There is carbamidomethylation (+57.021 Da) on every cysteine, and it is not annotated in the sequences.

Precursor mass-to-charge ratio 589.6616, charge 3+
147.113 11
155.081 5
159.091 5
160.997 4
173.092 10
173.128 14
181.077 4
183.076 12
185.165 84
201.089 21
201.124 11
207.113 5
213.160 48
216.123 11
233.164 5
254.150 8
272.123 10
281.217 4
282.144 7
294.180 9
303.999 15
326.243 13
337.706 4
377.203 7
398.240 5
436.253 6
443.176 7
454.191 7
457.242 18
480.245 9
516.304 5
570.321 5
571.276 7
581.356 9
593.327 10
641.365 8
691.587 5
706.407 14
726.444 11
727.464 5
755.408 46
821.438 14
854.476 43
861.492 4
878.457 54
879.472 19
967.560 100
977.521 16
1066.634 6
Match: SIEEFPPLQPILQQK
Posterior probability: 0.90
Could also be: -
Mods: none | Precursor mass error: +0.9 ppm | Intensity explained: 8% | Bonds covered: 5 of 14 | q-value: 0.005 | From protein: Integrin subunit alpha 4 (ITGA4, F1MEF6) | Taxon: Bos taurus | Observed mass: 1765.963 Da
Fragment ions: y1 (147.113); a2 (173.128); b2 (201.124); y4 (516.304); y10^2+ (581.356); y6 (726.444)
Further peaks fit a co-eluting peptide: EAVGDLLDAFK (2+, m/z 589.31): b2 (201.089); y2 (294.180); y4 (480.245); y5 (593.327); y7 (821.438); y8 (878.457)

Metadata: Organism(s): Bos taurus. Conditions of this sample: material: testes parenchyma. Digestion protease: trypsin. MS instrument: Q Exactive | fragmentation: HCD.